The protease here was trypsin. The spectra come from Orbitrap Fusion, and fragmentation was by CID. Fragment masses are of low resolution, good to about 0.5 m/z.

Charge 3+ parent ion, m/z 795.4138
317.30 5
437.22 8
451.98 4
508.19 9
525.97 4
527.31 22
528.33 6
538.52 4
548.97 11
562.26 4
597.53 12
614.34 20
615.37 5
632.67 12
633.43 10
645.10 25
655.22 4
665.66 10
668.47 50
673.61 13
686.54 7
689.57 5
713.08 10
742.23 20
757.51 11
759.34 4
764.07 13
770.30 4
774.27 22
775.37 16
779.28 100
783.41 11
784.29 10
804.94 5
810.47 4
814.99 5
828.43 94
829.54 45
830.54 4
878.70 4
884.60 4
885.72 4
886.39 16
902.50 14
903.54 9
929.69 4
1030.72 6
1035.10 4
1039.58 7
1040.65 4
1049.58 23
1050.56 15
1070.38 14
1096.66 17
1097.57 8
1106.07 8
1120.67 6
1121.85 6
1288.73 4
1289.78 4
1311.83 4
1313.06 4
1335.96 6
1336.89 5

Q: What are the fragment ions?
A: y5 = 527.31 | y6 +S = 614.34 | y7 +C[Carbamidomethyl] = 774.27 | y8 +Q = 902.50 | y8²⁺ = 451.98 | y9 +F = 1049.58 | y10 +A = 1120.67 | y12 +PA = 1288.73 | y12²⁺ = 645.10 | y13²⁺ +G = 673.61 | y16²⁺ +PGG = 779.28 | b4 = 686.54 | b5 +A = 757.51 | b6 +A = 828.43 | b9 +PGG = 1039.58 | b10 +G = 1096.66 | b10²⁺ = 548.97 | b11²⁺ +P = 597.53 | b12²⁺ +A = 632.67 | b13²⁺ +A = 668.47 | b14²⁺ +F = 742.23 | b16²⁺ +QC[Carbamidomethyl] = 886.39 | b17²⁺ +S = 929.69 | b20²⁺ +PLA = 1070.38 | y8-H2O = 884.60 | b6-H2O = 810.47 | y5 M+1 = 528.33 | y6 M+1 = 615.37 | b6 M+1 = 829.54 | y8 M+1 = 903.54 | b9 M+1 = 1040.65 | y9 M+1 = 1050.56 | b10 M+1 = 1097.57

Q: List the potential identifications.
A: [TMT6plex]-DLLDAAPGGGPAAFQC[Carbamidomethyl]SPLAAR (99%)

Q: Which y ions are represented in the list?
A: y5, y6, y7, y8, y9, y10, y12, y13 and y16.

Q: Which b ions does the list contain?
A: b4, b5, b6, b9, b10, b11, b12, b13, b14, b16, b17 and b20.